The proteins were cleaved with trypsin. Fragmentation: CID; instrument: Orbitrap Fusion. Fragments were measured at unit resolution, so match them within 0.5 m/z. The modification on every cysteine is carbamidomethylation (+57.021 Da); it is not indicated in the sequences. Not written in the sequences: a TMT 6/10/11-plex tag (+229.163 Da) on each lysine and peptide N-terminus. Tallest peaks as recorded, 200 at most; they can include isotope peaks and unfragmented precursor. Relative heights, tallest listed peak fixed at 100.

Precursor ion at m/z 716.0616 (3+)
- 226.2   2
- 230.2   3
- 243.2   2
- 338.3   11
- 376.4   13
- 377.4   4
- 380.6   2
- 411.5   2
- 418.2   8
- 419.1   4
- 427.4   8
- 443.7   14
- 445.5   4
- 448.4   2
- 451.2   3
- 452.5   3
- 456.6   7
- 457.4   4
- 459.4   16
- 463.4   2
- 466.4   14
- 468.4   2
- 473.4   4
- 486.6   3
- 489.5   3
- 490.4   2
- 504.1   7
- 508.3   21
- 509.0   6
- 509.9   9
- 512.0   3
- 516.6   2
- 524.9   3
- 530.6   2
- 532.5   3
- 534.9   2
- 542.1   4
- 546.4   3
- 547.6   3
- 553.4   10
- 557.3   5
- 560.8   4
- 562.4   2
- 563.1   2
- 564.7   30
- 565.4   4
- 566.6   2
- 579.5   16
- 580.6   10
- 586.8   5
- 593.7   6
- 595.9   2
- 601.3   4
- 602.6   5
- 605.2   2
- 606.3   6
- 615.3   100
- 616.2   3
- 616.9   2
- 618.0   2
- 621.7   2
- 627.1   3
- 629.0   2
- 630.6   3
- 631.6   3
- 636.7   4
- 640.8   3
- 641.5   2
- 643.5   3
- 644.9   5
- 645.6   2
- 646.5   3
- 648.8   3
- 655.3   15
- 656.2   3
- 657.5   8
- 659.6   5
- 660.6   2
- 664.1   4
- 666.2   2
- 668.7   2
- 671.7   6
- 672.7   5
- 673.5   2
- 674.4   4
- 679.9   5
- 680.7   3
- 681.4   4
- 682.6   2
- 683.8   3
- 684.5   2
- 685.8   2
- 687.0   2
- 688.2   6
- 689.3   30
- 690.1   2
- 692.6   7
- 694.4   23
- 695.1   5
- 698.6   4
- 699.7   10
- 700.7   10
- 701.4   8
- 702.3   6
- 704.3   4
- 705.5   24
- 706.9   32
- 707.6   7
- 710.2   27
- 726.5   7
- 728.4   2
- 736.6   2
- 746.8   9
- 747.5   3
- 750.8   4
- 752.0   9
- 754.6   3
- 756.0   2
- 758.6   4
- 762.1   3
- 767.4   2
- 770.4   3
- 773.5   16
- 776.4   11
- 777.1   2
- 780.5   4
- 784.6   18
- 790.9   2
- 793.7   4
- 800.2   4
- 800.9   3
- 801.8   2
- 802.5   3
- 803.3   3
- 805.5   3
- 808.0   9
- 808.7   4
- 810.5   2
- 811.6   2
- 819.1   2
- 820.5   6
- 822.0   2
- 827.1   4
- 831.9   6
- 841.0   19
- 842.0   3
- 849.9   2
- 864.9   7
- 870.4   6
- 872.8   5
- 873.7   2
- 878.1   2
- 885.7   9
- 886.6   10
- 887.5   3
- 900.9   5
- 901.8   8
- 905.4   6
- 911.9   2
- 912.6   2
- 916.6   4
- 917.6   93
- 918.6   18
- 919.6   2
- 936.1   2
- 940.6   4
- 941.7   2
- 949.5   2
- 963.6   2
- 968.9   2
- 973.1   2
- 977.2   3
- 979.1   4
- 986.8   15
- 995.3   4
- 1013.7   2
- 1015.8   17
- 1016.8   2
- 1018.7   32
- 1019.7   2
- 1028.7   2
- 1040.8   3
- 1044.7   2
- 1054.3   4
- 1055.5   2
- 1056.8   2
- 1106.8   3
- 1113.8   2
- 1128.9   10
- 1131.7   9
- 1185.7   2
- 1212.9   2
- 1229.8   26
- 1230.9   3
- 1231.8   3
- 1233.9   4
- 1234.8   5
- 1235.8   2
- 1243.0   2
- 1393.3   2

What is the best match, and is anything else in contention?
ESPMVLELTPQIIQYR [confident, 99%]

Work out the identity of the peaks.
615.3 is b9++; 917.6 is y7+; 1018.7 is y8+; 564.7 is b8++; 710.2 is prec-H2O+++; 1229.8 is b9+; 841.0 is b13++; 784.6 is b12++; 918.6 is y7+ M+1; 1015.8 is b7+; 459.4 is y7++; 579.5 is y4+; 773.5 is b5+; 986.8 is b15++; 466.4 is y3+; 338.3 is y2+; 886.6 is b6+; 1131.7 is y9+; 509.9 is y8++; 885.7 is y15-H2O++; 692.6 is y5+; 820.5 is y6+; 887.5 is b6+ M+1; 1230.9 is b9+ M+1; 1019.7 is y8+ M+1; 1016.8 is b7+ M+1

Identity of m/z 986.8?
That peak, m/z 986.8, is b15++: the first 15 residues (ESPMVLELTPQIIQY), charge 2+.

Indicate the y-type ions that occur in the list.
y2, y3, y4, y5, y6, y7, y8 and y9.

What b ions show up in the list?
b5, b6, b7, b8, b9, b12, b13 and b15.